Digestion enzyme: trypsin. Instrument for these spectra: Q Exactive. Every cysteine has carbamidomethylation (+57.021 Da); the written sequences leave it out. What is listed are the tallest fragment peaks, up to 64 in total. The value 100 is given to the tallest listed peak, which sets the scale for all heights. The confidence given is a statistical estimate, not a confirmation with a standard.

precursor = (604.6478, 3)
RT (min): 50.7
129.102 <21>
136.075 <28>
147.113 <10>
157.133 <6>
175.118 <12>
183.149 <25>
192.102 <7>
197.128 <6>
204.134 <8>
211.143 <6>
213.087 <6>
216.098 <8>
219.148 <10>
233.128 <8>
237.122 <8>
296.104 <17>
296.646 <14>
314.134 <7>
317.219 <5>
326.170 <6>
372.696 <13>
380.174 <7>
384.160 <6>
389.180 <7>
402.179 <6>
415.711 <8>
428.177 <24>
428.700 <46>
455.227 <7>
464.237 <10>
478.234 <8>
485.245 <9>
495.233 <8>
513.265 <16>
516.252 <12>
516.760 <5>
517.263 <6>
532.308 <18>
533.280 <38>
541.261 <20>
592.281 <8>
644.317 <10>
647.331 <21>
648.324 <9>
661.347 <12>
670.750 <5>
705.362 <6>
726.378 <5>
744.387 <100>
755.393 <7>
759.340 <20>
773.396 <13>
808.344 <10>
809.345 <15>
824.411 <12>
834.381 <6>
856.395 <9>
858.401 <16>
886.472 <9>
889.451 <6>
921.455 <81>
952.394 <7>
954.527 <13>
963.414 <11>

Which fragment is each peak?
129.102: y1-18 | 136.075: imm(Y) | 147.113: y1 | 204.134: y2 | 237.122: a2 | 314.134: int(PDT) | 317.219: y3 | 326.170: int(IPD) | 372.696: y7^2 | 380.174: b6^2 | 384.160: b3-18 | 402.179: b3 | 428.177: int(PDTN) | 478.234: b8^2 | 495.233: int(HKND) | 532.308: y5 | 541.261: int(PDTNI) | 644.317: b5 | 647.331: y6 | 726.378: y7-18 | 744.387: y7 | 759.340: b6 | 824.411: b15-18^2 | 858.401: b7 | 954.527: y9

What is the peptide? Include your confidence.
YTHKNDVPIPDTNIGK (confidence 99%)

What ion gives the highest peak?
The m/z 744.387 peak is y7, meaning the last 7 residues (PDTNIGK), charge 1+.

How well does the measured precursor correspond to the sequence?
The mass error is +0.1 ppm, as the calculated m/z is 604.6477.

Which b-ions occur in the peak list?
b3, b5, b6, b7 and b8.